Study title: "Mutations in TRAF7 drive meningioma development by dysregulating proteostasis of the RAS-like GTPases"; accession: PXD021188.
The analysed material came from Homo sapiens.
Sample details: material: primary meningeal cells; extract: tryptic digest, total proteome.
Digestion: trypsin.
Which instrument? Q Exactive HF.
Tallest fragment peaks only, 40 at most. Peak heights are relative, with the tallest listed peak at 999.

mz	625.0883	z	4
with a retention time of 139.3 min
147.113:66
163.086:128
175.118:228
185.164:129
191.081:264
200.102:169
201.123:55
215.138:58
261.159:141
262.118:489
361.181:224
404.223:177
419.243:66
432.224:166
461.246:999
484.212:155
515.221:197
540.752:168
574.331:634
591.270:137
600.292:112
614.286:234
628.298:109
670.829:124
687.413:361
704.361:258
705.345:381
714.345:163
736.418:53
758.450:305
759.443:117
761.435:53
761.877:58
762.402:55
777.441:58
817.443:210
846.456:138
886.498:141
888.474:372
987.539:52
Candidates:
- RDGADIHSDLFISIAQALLGGTAR: firm
Mods: none | Elemental formula: C108H177N33O35 | Monoisotopic mass: 2496.3085 Da | Precursor mass error: +6.2 ppm | Explained intensity: 60% | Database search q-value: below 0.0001 | Species: Homo sapiens | Order not fixed by the main ion series: R1-D5, H7-D9, I14-A15, G21-A23
Explained peaks:
147.113:66 ?
163.086:128 ?
175.118:228 y1
185.164:129 ?
191.081:264 ?
200.102:169 internal AQ
201.123:55 internal IS
215.138:58 ?
261.159:141 internal LF
262.118:489 ?
361.181:224 ?
404.223:177 y4
419.243:66 ?
432.224:166 ?
461.246:999 y5
484.212:155 b9^2+
515.221:197 b5
540.752:168 b10^2+
574.331:634 y6
591.270:137 ?
600.292:112 ?
614.286:234 b11^2+
628.298:109 b6
670.829:124 b12^2+
687.413:361 y7
704.361:258 ?
705.345:381 b13-18^2+
714.345:163 b13^2+
736.418:53 ?
758.450:305 y8
759.443:117 ?
761.435:53 ?
761.877:58 b14-18^2+
762.402:55 ?
777.441:58 ?
817.443:210 ?
846.456:138 ?
886.498:141 y9
888.474:372 ?
987.539:52 ?